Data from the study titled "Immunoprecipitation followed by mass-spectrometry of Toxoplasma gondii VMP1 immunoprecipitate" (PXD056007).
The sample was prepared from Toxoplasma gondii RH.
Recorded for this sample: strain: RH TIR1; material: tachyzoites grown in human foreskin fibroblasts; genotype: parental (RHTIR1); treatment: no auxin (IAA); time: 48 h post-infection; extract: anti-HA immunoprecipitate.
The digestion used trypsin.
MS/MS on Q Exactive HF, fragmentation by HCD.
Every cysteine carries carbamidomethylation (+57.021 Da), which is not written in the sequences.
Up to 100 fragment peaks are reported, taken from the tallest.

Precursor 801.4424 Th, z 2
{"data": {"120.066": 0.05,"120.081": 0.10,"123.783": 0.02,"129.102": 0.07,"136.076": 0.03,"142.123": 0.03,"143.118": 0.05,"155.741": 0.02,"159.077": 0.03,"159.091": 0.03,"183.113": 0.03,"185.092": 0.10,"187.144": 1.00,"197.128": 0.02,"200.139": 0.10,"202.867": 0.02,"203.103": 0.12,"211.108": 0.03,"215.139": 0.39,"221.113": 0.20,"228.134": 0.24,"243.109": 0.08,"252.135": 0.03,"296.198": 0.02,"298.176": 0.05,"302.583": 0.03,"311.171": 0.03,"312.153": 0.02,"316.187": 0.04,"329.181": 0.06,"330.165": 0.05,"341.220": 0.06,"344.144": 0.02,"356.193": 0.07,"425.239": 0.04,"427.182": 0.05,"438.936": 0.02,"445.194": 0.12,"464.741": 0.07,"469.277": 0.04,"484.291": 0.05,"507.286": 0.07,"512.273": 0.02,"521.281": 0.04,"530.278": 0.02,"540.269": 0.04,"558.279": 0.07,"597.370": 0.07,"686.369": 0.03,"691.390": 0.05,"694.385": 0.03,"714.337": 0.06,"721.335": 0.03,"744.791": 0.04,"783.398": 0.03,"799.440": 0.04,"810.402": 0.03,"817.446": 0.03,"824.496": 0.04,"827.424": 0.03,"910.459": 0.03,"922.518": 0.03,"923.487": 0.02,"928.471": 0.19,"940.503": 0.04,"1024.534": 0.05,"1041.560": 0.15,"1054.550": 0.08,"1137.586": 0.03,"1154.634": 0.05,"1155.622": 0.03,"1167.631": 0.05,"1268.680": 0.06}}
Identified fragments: {"187.144": "a2", "215.139": "b2", "228.134": "int. LN", "221.113": "y2", "928.471": "b8", "1041.560": "b9", "445.194": "b4", "203.103": "y2-H2O", "200.139": "int. LN-CO", "243.109": "int. NQ", "558.279": "b5", "356.193": "int. NQI", "464.741": "b8++", "341.220": "int. ILN", "1268.680": "b11", "329.181": "int. NLT", "691.390": "b12++", "120.066": "y1", "427.182": "b4-H2O", "1024.534": "b9-NH3", "1154.634": "b10", "330.165": "b3", "484.291": "int. LKNQ", "540.269": "b5-H2O", "521.281": "b9++", "316.187": "y3-H2O", "469.277": "int. NQIL", "783.398": "b7-NH3", "694.385": "y12++", "686.369": "b6", "910.459": "b8-H2O", "311.171": "int. NLT-H2O", "312.153": "b3-H2O", "512.273": "b9-H2O++", "344.144": "int. IDD", "197.128": "b2-H2O"}
ID: TIDDLKNQILNLTT, probability 0.99
Monoisotopic mass: 1600.8672 Da; Matched intensity: 72%; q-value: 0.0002; Protein: Keratin, type I cytoskeletal 10 (KRT10, P13645); Protein positions: 202-215; Protein's organism: Homo sapiens; Observed mass: 1600.870 Da; Termini: one end was not made by the enzyme